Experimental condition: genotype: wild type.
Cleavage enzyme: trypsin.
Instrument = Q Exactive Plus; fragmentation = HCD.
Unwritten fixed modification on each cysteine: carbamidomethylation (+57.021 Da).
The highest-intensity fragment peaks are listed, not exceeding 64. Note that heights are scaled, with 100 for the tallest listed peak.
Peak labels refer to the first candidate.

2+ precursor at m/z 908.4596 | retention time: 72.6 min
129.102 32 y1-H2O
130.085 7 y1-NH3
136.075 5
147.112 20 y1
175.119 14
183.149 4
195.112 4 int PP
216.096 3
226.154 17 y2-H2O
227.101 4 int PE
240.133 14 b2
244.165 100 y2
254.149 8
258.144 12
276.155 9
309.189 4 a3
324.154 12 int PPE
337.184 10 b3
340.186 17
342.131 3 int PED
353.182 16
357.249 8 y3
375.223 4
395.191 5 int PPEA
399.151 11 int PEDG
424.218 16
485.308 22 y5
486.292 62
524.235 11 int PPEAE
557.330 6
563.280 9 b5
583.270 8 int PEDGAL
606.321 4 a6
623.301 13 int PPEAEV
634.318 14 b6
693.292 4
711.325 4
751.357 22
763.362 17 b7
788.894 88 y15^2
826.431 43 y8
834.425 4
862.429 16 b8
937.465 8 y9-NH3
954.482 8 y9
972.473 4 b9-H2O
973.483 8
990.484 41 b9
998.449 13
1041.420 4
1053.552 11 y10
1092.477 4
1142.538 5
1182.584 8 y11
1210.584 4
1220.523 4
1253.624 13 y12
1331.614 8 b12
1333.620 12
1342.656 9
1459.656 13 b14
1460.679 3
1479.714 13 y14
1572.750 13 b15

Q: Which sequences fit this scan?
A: (pyro)-QKPPEAEVQPEDGALPK - 99%

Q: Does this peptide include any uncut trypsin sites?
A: Count: 0.

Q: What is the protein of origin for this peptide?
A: A-kinase anchor protein 5 (Akap5, D3YVF0), residues 96 to 112.

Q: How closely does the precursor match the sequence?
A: Calc. m/z 908.4598, error -0.2 ppm.

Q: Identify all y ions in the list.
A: y1, y2, y3, y5, y8, y9, y10, y11, y12, y14 and y15.